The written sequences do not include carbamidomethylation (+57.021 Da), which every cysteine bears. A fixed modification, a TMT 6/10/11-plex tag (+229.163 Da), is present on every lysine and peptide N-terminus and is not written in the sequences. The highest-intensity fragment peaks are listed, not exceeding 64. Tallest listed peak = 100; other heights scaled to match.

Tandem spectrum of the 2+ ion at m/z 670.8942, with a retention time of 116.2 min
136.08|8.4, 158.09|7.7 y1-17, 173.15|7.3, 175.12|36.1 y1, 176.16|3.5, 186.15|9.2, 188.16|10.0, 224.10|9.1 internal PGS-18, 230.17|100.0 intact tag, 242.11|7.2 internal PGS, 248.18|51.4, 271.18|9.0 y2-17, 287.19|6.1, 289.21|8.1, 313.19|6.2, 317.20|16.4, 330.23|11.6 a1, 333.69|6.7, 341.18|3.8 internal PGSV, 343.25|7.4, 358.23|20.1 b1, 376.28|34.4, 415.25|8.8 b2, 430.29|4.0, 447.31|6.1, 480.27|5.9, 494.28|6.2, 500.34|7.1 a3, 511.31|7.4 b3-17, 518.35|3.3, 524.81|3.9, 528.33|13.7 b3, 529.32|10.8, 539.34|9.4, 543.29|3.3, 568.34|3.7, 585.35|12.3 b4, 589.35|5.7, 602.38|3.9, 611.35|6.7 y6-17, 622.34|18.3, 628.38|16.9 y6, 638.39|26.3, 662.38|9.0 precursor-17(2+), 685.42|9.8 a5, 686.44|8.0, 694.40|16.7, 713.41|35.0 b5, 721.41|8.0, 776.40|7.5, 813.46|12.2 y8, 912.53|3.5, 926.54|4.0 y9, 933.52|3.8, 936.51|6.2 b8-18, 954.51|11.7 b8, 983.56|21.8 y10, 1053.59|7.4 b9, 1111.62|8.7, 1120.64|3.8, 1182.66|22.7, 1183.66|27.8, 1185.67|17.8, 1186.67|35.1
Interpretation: QGLGQPGSVLR (0.99)
Elemental formula: C55[13C]4H102N17[15N]O17
Monoisotopic mass: 1339.7775 Da
Cleavages seen: 8 of 10
Observed mass: 1339.774 Da
Termini: one end was not made by the enzyme
Order not fixed by the main ion series: P6-S8

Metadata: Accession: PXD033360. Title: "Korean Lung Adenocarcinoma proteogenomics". The material is from Homo sapiens. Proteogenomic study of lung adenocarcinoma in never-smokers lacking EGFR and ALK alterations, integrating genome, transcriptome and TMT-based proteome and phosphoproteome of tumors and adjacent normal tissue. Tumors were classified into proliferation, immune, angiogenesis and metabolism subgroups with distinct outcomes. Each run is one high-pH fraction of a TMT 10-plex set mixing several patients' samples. Proteins were cut into peptides with trypsin. The instrument in this experiment was Q Exactive; ions were fragmented by HCD.